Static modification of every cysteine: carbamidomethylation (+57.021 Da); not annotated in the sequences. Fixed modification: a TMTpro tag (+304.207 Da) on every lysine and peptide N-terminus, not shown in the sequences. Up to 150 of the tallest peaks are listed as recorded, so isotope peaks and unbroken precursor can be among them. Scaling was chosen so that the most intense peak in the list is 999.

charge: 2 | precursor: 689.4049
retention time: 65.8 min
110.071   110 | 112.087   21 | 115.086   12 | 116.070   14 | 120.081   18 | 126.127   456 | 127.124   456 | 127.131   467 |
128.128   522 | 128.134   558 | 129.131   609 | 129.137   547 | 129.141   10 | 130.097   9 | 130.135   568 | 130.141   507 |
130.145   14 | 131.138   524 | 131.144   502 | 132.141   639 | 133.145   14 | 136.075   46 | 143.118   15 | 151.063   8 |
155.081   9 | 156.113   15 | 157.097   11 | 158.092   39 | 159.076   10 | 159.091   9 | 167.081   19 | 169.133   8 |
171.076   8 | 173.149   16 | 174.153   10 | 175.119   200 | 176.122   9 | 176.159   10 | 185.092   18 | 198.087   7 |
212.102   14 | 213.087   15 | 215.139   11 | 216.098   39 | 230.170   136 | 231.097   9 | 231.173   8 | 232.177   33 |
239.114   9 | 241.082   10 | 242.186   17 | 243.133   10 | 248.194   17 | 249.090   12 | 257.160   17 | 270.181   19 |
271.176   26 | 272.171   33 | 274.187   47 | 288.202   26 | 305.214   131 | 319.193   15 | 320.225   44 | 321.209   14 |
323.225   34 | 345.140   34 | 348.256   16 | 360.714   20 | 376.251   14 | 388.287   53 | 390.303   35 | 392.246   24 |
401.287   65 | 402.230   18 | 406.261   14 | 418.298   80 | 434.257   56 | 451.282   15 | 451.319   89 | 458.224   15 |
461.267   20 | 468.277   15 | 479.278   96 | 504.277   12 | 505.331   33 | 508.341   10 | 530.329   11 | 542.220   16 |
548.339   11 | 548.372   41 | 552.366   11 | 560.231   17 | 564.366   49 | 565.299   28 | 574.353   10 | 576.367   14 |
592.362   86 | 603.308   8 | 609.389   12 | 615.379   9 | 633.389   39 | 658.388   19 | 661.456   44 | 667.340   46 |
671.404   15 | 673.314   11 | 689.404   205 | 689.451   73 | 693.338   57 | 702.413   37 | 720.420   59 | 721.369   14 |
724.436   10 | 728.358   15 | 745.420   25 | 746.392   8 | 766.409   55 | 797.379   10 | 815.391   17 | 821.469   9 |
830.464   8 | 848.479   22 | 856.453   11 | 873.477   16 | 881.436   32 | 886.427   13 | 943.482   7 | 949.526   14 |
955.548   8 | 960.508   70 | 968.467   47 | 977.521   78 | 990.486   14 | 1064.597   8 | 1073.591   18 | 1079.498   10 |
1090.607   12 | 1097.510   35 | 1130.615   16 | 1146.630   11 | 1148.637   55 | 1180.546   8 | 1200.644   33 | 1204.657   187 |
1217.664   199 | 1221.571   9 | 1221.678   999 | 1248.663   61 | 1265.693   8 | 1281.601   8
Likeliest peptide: LSQSQEILR (99%)
PTMs: only the fixed ones; Elemental formula: C53[13C]7H105N15[15N]2O19; Calculated monoisotopic mass: 1376.7948 Da; Precursor error: +0.3 ppm; Intensity explained: 67%; Protein's organism: Mus musculus
Fragment ions:
175.119	y1
288.202	y2
401.287	y3
530.329	y4
658.388	y5
745.420	y6
873.477	y7
960.508	y8
418.298	b1
505.331	b2
633.389	b3
720.420	b4
848.479	b5
977.521	b6
1090.607	b7
158.092	y1-NH3
271.176	y2-NH3
856.453	y7-NH3
943.482	y8-NH3
615.379	b3-H2O
702.413	b4-H2O
830.464	b5-H2O
390.303	a1
949.526	a6
689.404	precursor²⁺
345.140	internal SQE
458.224	internal SQEI
112.087	imm R-NH3
305.214	cleaved tag
126.127	reporter ion
127.124	reporter ion
127.131	reporter ion
128.128	reporter ion
128.134	reporter ion
129.131	reporter ion
129.137	reporter ion
129.141	reporter ion
130.135	reporter ion
130.141	reporter ion
130.145	reporter ion
131.138	reporter ion
131.144	reporter ion
132.141	reporter ion
133.145	reporter ion
176.122	y1 isotope

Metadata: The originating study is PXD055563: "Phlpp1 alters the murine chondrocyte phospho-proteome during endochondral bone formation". The biological material was derived from Mus musculus. The sample: material: chondrocytes; extract: total protein (unenriched); fraction: 03. Proteins were digested with trypsin. Instrument | Orbitrap Fusion Lumos.